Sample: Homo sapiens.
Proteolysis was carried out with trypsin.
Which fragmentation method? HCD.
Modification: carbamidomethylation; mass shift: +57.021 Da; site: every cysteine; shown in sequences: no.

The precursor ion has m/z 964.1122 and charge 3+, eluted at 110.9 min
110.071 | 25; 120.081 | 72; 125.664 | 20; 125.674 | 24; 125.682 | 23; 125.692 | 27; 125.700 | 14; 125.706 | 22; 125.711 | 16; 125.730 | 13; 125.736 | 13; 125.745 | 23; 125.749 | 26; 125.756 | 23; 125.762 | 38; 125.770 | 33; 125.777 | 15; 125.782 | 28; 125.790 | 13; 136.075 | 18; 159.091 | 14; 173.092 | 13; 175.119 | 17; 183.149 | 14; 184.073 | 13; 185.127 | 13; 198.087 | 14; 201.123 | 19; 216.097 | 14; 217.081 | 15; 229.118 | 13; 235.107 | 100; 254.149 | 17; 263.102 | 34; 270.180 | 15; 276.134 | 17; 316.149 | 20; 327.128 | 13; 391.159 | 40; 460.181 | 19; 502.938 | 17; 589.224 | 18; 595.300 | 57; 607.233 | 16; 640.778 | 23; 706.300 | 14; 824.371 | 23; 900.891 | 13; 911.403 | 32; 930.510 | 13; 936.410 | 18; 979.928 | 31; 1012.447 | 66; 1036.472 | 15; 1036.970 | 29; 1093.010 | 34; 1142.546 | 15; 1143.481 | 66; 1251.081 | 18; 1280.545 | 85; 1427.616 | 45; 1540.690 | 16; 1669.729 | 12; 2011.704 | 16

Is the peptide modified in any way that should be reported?
No reportable modification.

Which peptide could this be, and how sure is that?
DFQSEVLLSAMELFHMTSGGDAAMFR
Confidence in the match: confident

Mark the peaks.
ion	m/z
H immonium	110.071
F immonium	120.081
y1+	175.119
int QS-H2O	198.087
int LS	201.123
int QS	216.097
int SE	217.081
int EV	229.118
a2+	235.107
b2+	263.102
int FQ	276.134
int SEV	316.149
b3+	391.159
b4-H2O+	460.181
b5-H2O+	589.224
y5+	595.300
b5+	607.233
y12++	640.778
b6+	706.300
y8+	824.371
y16++	900.891
y9+	911.403
y17++	936.410
y18++	979.928
y10+	1012.447
y19++	1036.472
y19++ iso1	1036.970
y20++	1093.010
y21++	1142.546
y11+	1143.481
y12+	1280.545
y13+	1427.616
y14+	1540.690
y15+	1669.729

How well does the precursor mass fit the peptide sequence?
The computed m/z is 964.1118; the error is therefore +0.4 ppm.

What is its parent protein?
WD repeat- and FYVE domain-containing protein 4 (WDFY4, Q6ZS81), residues 1916 to 1941.

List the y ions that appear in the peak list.
y1, y5, y8, y9, y10, y11, y12, y13, y14, y15, y16, y17, y18, y19, y20 and y21.